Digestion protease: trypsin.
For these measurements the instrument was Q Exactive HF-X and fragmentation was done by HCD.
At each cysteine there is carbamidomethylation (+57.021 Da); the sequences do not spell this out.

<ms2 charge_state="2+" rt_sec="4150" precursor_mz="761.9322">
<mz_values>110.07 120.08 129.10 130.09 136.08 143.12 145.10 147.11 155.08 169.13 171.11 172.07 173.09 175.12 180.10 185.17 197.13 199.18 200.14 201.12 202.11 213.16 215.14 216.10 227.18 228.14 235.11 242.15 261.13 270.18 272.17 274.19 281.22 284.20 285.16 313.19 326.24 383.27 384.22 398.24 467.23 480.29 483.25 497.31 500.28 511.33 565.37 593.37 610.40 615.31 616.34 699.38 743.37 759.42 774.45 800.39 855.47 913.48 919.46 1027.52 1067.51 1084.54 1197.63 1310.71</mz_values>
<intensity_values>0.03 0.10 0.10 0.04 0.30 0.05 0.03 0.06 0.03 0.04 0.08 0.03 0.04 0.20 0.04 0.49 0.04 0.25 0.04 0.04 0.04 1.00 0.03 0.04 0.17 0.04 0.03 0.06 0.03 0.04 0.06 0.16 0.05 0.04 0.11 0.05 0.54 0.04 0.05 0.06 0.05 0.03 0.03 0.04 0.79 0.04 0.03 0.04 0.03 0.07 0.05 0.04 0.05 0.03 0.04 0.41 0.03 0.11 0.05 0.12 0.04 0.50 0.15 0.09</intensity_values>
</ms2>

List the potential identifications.
VILIGNLGQDPEVR
P(correct): 99%

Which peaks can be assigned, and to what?
175.12 y_1 +R | 274.19 y_2 +V | 500.28 y_4 +PE | 615.31 y_5 +D | 743.37 y_6 +Q | 800.39 y_7 +G | 913.48 y_8 +L | 1027.52 y_9 +N | 1084.54 y_10 +G | 1197.63 y_11 +I | 1310.71 y_12 +L | 213.16 b_2 +VI | 326.24 b_3 +L | 610.40 b_6 +IGN | 483.25 y_4-NH3 | 1067.51 y_10-NH3 | 593.37 b_6-NH3 | 185.17 a_2 | 143.12 int(IG-CO) | 171.11 int(IG) | 172.07 int(GN) | 199.18 int(IL-CO) | 200.14 int(NL-CO) | 227.18 int(IL) | 228.14 int(NL) | 284.20 int(LIG) | 285.16 int(IGN) | 398.24 int(LIGN)

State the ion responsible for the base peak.
m/z 213.16 represents b_2, namely the first 2 residues (VI), charge 1+.

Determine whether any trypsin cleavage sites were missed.
Missed cleavages: none.